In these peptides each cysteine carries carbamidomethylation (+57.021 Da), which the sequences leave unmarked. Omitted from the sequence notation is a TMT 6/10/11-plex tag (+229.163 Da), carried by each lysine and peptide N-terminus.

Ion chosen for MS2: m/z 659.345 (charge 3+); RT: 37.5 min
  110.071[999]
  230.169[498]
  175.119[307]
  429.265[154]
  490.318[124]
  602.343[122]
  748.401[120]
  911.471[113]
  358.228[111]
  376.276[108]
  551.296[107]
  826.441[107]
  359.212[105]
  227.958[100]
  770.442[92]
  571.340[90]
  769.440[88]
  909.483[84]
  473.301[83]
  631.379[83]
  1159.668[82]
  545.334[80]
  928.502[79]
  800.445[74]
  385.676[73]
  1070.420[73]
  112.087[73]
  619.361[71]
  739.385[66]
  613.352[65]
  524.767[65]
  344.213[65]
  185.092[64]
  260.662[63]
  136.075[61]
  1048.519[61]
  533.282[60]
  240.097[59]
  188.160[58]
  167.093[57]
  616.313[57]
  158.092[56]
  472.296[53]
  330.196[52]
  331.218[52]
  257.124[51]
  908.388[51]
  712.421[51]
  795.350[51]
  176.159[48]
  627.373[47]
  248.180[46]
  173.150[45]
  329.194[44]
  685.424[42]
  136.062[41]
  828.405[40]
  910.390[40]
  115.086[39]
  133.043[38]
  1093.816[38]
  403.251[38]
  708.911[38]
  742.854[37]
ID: NVQTQQHYEENK - secure, 99%
Calculated mass: 1975.0165 Da; Intensity explained: 43%; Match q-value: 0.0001; Precursor neutral mass: 1975.013 Da
Labelled peaks:
376.276,y1 +K
490.318,y2 +N
619.361,y3 +E
748.401,y4 +E
911.471,y5 +Y
1048.519,y6 +H
524.767,y6^2
344.213,b1 +N
571.340,b3 +VQ
800.445,b5 +TQ
928.502,b6 +Q
533.282,b7^2 +H
110.071,immonium H
136.075,immonium Y
230.169,whole tag

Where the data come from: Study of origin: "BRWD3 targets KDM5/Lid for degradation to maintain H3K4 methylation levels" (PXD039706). Species of origin: Drosophila melanogaster. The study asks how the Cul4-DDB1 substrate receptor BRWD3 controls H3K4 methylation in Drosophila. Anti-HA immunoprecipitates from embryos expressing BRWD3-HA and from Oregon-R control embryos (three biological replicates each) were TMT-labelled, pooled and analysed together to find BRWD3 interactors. Conditions of this sample: material: embryos; time: 18-24 h after egg laying; extract: anti-HA immunoprecipitation; mixed conditions: BRWD3-HA IP and Oregon-R control IP, 3 replicates each. Cleaved with trypsin. Recorded with HCD fragmentation (instrument: Orbitrap Fusion).